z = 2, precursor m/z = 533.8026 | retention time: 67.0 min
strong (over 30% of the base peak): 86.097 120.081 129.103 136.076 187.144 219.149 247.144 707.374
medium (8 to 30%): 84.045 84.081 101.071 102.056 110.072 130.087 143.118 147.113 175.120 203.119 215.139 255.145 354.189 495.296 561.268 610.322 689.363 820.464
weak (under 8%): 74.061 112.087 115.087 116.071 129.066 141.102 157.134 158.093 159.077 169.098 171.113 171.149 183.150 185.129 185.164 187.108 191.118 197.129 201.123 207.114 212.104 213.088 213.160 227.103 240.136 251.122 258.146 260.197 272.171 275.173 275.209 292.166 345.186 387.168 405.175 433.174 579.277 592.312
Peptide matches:
  FVLPN[Deamidated]GYKK, 99%
Mods: deamidation on N5
Molecular formula: C52H79N11O13
Calculated monoisotopic mass: 1065.5859 Da
Matched intensity: 67%
Bond coverage: 6 of 8
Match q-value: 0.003
Protein match: 60S ribosomal protein L32 (rpl-32, Q22716)
Residues: 67-75
Organism: Caenorhabditis elegans
Peaks accounted for: [(147.113, "y1"), (275.209, "y2"), (495.296, "y4"), (610.322, "y5"), (707.374, "y6"), (354.189, "y6++"), (820.464, "y7"), (247.144, "b2"), (129.103, "y1-H2O"), (130.087, "y1-NH3"), (219.149, "a2"), (185.164, "internal-VL-CO"), (213.088, "internal-PN[Deamidated]"), (213.160, "internal-VL"), (292.166, "internal-YK"), (433.174, "internal-PN[Deamidated]GY"), (561.268, "internal-PN[Deamidated]GYK"), (84.081, "K-NH3 immonium"), (86.097, "L/I immonium"), (120.081, "F immonium"), (136.076, "Y immonium")]

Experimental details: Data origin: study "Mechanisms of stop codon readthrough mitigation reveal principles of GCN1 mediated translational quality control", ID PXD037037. Species listed for the study: Caenorhabditis elegans and Homo sapiens. The proteins had been digested by trypsin. MS instrument: Q Exactive HF | fragmentation: HCD.